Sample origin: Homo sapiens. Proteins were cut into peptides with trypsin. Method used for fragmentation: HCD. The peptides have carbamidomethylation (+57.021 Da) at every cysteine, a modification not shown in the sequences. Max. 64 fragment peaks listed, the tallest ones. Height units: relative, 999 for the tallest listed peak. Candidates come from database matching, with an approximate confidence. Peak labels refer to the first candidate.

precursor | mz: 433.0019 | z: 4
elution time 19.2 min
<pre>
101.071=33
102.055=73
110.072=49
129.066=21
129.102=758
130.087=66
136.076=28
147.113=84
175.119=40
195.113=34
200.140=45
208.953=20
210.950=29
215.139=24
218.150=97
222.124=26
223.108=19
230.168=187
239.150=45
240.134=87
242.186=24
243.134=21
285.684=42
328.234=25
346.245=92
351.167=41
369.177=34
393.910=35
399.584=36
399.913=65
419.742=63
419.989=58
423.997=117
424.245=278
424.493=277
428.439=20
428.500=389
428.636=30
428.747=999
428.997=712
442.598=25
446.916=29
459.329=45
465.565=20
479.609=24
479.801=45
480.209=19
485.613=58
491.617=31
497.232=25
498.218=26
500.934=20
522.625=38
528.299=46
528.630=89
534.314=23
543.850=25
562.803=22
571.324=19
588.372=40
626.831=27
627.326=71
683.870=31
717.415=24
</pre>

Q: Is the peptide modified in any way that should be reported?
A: No, none.

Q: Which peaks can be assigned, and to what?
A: 147.11 -> y1; 218.15 -> y2; 346.25 -> y3; 459.33 -> y4; 230.17 -> y4(2+); 588.37 -> y5; 717.42 -> y6; 479.80 -> y8(2+); 543.85 -> y9(2+); 491.62 -> y12(3+); 534.31 -> y13(3+); 528.30 -> b13(3+); 129.10 -> y1-18; 130.09 -> y1-17; 200.14 -> y2-18; 328.23 -> y3-18; 285.68 -> y5-18(2+); 239.15 -> b2-18; 240.13 -> b2-17; 369.18 -> b3-17; 497.23 -> b4-18; 498.22 -> b4-17; 562.80 -> b9-17(2+); 626.83 -> b10-18(2+); 627.33 -> b10-17(2+); 683.87 -> b11-17(2+); 101.07 -> a1; 428.50 -> precursor-18(4+); 428.75 -> precursor-17(4+); 215.14 -> internal LE-28; 242.19 -> internal KL; 243.13 -> internal LE; 102.06 -> imm. E; 429.00 -> precursor-17(4+) isotope

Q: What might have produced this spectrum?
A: {"QKEEQKKLEELKAK": "confident"}

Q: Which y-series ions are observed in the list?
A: y1, y2, y3, y4, y5, y6, y8, y9, y12 and y13.

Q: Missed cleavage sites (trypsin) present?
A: The count is 4, after K2, K6, K7 and K12.

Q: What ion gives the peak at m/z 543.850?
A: The ion y9(2+) accounts for m/z 543.850: the last 9 residues (KKLEELKAK), charge 2+.

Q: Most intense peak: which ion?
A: m/z 428.747 = precursor-17(4+); the whole peptide after loss of ammonia.